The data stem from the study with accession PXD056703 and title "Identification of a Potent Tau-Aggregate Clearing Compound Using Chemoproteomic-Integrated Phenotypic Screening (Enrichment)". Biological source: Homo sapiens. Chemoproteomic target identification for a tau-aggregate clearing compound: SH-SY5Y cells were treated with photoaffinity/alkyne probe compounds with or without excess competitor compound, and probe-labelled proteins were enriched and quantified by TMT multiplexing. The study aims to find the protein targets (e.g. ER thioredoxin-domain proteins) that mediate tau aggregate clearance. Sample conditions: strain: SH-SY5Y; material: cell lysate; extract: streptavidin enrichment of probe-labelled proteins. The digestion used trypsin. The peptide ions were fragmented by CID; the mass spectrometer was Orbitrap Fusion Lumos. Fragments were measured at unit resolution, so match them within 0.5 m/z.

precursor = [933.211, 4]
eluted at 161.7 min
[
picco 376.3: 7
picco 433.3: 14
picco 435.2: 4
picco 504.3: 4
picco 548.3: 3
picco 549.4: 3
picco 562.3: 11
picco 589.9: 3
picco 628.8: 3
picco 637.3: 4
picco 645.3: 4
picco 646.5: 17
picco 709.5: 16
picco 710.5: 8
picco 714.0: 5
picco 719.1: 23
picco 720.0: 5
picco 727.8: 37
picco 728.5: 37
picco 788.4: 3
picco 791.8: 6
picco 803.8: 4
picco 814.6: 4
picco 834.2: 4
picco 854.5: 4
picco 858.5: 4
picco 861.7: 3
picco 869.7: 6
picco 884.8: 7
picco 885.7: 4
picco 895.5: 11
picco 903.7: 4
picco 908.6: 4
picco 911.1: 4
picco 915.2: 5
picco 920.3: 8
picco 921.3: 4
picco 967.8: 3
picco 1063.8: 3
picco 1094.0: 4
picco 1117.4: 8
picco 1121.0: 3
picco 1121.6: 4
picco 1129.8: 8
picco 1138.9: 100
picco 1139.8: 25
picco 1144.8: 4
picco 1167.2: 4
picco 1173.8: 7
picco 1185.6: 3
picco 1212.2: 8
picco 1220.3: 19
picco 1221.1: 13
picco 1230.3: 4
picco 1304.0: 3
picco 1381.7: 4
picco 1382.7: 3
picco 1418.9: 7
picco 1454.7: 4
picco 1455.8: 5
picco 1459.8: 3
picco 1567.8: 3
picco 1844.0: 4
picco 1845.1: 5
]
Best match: K[TMT6plex]SDLFQDDLYPDTAGPEAALEAEEWFEGK[TMT6plex] [uncertain, 60%] / [TMT6plex]-KSDLFQDDLYPDTAGPEAALEAEEWFEGK[TMT6plex] [outside chance, 35%]
Localization is not certain.
Protein: Coronin-1C (CORO1C, Q9ULV4)
Neutral mass: 3728.815 Da
Peak identities under the best match: [(376.3, "y1"), (433.3, "y2"), (562.3, "y3"), (709.5, "y4"), (895.5, "y5"), (1138.9, "y19(2+)"), (1220.3, "y20(2+)"), (1455.8, "y24(2+)"), (589.9, "b8(2+)"), (646.5, "b9(2+)"), (1454.7, "b10"), (727.8, "b10(2+)"), (719.1, "b10-H2O(2+)"), (710.5, "y4 M+1")]